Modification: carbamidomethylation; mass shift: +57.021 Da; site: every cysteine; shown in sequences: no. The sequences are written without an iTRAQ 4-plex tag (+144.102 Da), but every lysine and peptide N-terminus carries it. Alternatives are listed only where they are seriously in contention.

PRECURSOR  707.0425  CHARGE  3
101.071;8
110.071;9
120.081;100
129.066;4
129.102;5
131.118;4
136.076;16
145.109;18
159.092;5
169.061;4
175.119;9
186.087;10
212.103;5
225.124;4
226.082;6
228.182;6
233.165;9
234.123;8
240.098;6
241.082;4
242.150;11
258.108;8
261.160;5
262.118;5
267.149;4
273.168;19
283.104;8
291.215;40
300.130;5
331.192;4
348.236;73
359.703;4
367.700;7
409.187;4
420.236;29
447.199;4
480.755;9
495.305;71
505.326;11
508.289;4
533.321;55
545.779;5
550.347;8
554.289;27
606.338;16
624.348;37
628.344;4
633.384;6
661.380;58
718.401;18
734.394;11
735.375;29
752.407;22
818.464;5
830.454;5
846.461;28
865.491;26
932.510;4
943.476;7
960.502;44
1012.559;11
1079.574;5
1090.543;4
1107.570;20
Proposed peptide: QFLQGQNFFLQEFGK
Confidence: 99%
PTMs: only the fixed ones
Molecular formula: C95[13C]6H147N23[15N]2O25
Intensity explained: 84%
Protein match: Alpha-mannosidase 2C1 (Man2c1, Q91W89)
Residues: 348-362
Taxon: Mus musculus
Order taken from the database: none
Fragment assignments: 291.215 y1 | 348.236 y2 | 495.305 y3 | 624.348 y4 | 752.407 y5 | 865.491 y6 | 1012.559 y7 | 273.168 b1 | 420.236 b2 | 533.321 b3 | 661.380 b4 | 718.401 b5 | 846.461 b6 | 960.502 b7 | 1107.570 b8 | 606.338 y4-H2O | 734.394 y5-H2O | 735.375 y5-NH3 | 367.700 y5-H2O²⁺ | 943.476 b7-NH3 | 1090.543 b8-NH3 | 505.326 a3 | 633.384 a4 | 818.464 a6 | 932.510 a7 | 1079.574 a8 | 186.087 QG internal | 233.165 FL-CO internal | 234.123 NF-CO internal | 240.098 QE-H2O internal | 242.150 LQ internal | 258.108 QE internal | 261.160 FL internal | 262.118 NF internal | 300.130 GQN internal | 409.187 NFF internal | 447.199 GQNF internal | 101.071 Imm-Q | 120.081 Imm-F | 145.109 cleaved tag

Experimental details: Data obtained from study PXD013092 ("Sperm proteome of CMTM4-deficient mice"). The analysed material came from Mus musculus. Conditions of this sample: material: sperm; itraq mix: Cmtm4 knockout and wild type. The protease used was trypsin. Source instrument: Q Exactive.